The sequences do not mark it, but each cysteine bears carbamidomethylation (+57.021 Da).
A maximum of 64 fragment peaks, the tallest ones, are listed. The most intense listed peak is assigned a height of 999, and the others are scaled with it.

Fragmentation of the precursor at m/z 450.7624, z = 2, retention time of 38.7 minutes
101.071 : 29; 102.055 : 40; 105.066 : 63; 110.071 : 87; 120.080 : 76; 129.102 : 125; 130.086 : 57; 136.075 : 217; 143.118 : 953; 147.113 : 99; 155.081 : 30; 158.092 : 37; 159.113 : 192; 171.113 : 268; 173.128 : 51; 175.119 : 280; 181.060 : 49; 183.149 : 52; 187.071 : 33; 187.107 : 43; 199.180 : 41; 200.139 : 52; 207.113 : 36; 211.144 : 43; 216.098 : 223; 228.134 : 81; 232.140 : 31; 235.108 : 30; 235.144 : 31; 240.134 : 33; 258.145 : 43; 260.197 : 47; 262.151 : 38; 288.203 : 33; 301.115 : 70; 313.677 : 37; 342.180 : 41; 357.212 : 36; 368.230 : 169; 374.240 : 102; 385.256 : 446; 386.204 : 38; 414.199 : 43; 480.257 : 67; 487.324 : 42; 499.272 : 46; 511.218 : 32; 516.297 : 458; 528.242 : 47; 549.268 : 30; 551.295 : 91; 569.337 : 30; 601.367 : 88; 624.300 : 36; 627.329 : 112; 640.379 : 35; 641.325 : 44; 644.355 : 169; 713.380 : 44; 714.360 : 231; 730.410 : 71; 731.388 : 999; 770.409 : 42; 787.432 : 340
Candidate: LGENLNIK
Match probability: 99%
Formula: C39H69N11O13; Error: +2.9 ppm; Share of listed intensity explained: 34%; Bonds covered: 7 of 7; Taxon: Zalophus californianus; Observed mass: 899.510 Da
Peak annotations:
101.071 : 29 ?; 102.055 : 40 imm E; 105.066 : 63 ?; 110.071 : 87 ?; 120.080 : 76 ?; 129.102 : 125 y1-H2O; 130.086 : 57 y1-NH3; 136.075 : 217 ?; 143.118 : 953 a2; 147.113 : 99 y1; 155.081 : 30 ?; 158.092 : 37 ?; 159.113 : 192 ?; 171.113 : 268 b2; 173.128 : 51 ?; 175.119 : 280 ?; 181.060 : 49 ?; 183.149 : 52 ?; 187.071 : 33 ?; 187.107 : 43 ?; 199.180 : 41 ?; 200.139 : 52 ?; 207.113 : 36 ?; 211.144 : 43 ?; 216.098 : 223 ?; 228.134 : 81 ?; 232.140 : 31 ?; 235.108 : 30 ?; 235.144 : 31 ?; 240.134 : 33 ?; 258.145 : 43 ?; 260.197 : 47 y2; 262.151 : 38 ?; 288.203 : 33 ?; 301.115 : 70 GEN internal; 313.677 : 37 ?; 342.180 : 41 NLN internal; 357.212 : 36 y3-NH3; 368.230 : 169 ?; 374.240 : 102 y3; 385.256 : 446 ?; 386.204 : 38 ?; 414.199 : 43 b4; 480.257 : 67 ?; 487.324 : 42 y4; 499.272 : 46 ?; 511.218 : 32 ?; 516.297 : 458 ?; 528.242 : 47 ?; 549.268 : 30 ?; 551.295 : 91 ?; 569.337 : 30 ?; 601.367 : 88 y5; 624.300 : 36 b6-NH3; 627.329 : 112 ?; 640.379 : 35 ?; 641.325 : 44 b6; 644.355 : 169 ?; 713.380 : 44 y6-NH3; 714.360 : 231 ?; 730.410 : 71 y6; 731.388 : 999 ?; 770.409 : 42 y7-NH3; 787.432 : 340 y7
Likely interfering peptide: GISQMPLR, 2+, precursor 451.25. Ions: 175.12 y1; 258.15 b3; 288.20 y2; 385.26 y3; 386.20 b4; 516.30 y4; 644.36 y5; 731.39 y6

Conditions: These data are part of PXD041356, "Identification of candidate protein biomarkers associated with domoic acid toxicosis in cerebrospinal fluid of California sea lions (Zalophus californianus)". Sample: Zalophus californianus. Post-mortem CSF (100 µg protein) lysed in SDS/TEAB, reduced with DTT, alkylated with chloroacetamide, S-Trap trypsin digestion, C18 cleanup; nano-LC C18 65 min gradient on Orbitrap Fusion Lumos, positive mode, DDA with HCD. Sample conditions: material: cerebrospinal fluid; setting: stranded animals in rehabilitation, collected post-mortem. Enzyme: trypsin. Tandem mass spectra were obtained on Orbitrap Fusion Lumos.